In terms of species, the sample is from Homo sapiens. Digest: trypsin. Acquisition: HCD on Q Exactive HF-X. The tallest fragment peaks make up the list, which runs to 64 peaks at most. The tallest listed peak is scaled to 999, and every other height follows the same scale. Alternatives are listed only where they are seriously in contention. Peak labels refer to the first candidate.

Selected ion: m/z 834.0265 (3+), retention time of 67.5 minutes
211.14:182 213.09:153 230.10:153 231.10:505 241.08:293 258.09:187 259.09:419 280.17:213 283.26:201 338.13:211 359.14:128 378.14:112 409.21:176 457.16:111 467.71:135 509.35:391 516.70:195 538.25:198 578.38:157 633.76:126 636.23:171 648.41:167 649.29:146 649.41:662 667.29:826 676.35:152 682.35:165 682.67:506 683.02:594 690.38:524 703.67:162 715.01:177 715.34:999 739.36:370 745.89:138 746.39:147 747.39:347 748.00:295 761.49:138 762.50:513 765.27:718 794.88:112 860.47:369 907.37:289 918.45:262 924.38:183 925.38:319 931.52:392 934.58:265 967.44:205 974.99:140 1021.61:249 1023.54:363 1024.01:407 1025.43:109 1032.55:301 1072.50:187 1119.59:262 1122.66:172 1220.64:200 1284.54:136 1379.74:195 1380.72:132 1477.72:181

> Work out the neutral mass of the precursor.
2499.058 Da = 3 × (m/z − 1.00728).

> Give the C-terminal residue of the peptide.
It is lysine (K).

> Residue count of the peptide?
21 amino acid residues.

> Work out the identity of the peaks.
m/z 211.14: internal-PL
m/z 230.10: internal-PC[+57.0215]-CO
m/z 231.10: a2
m/z 241.08: b2-H2O
m/z 258.09: internal-PC[+57.0215]
m/z 259.09: b2
m/z 283.26: y2
m/z 338.13: b3-H2O
m/z 359.14: internal-PC[+57.0215]T
m/z 378.14: internal-PLS[+79.9663]
m/z 509.35: y4
m/z 538.25: b5-H3PO4
m/z 578.38: y5-H3PO4
m/z 636.23: b5
m/z 649.41: y6-H3PO4
m/z 667.29: b6-H3PO4
m/z 676.35: y5
m/z 690.38: y13-H3PO4++
m/z 739.36: y13++
m/z 747.39: y6
m/z 748.00: y19+++
m/z 762.50: y7-H3PO4
m/z 765.27: b6
m/z 794.88: y14-H2O++
m/z 860.47: y7
m/z 925.38: b8-H3PO4
m/z 931.52: y8
m/z 934.58: y9-H3PO4
m/z 967.44: y17-H3PO4++
m/z 1021.61: y10-H3PO4
m/z 1032.55: y9
m/z 1072.50: y19-H3PO4++
m/z 1119.59: y10
m/z 1122.66: y11-H3PO4
m/z 1220.64: y11
m/z 1379.74: y13-H3PO4
m/z 1477.72: y13

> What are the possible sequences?
EEPLS[+79.9663]EEEPC[+57.0215]TSTAIAS[+79.9663]PEK[+4.0251]K[+4.0251]
Reliability: 99%